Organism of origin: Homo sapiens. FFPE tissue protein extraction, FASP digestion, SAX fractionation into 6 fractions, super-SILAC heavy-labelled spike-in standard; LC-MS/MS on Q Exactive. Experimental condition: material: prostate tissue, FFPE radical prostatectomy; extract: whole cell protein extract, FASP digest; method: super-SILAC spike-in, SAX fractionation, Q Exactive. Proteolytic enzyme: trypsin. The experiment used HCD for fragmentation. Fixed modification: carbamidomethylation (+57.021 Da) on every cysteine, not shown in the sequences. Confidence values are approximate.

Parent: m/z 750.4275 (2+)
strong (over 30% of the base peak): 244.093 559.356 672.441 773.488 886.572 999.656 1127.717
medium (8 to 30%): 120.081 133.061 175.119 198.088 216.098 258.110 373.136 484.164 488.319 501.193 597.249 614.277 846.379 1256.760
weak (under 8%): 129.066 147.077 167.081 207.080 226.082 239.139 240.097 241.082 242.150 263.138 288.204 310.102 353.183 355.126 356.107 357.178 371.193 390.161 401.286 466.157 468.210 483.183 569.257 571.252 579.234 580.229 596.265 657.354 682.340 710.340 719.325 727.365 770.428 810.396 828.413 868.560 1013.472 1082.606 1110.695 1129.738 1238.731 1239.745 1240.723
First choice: N(+0.98)QEQLLTLASILR
Match confidence: 60%
Other candidates: NQ(+0.98)EQLLTLASILR (40%)
The fragments leave the site open.
Protein's organism: Homo sapiens | Observed mass: 1498.840 Da
Matched peaks, taking the likeliest candidate: 175.12: y1, 216.10: a2, 226.08: b2-H2O, 240.10: internal-QE-H2O, 242.15: internal-QL, 244.09: b2, 258.11: internal-QE, 288.20: y2, 353.18: internal-EQL-H2O, 355.13: b3-H2O, 356.11: b3-NH3, 371.19: internal-EQL, 373.14: b3, 401.29: y3, 483.18: b4-H2O, 484.16: b4-NH3, 488.32: y4, 501.19: b4, 559.36: y5, 596.27: b5-H2O, 597.25: b5-NH3, 614.28: b5, 672.44: y6, 710.34: b6-NH3, 727.37: b6, 773.49: y7, 810.40: b7-H2O, 828.41: b7, 868.56: y8-H2O, 886.57: y8, 999.66: y9, 1110.70: y10-NH3, 1127.72: y10, 1256.76: y11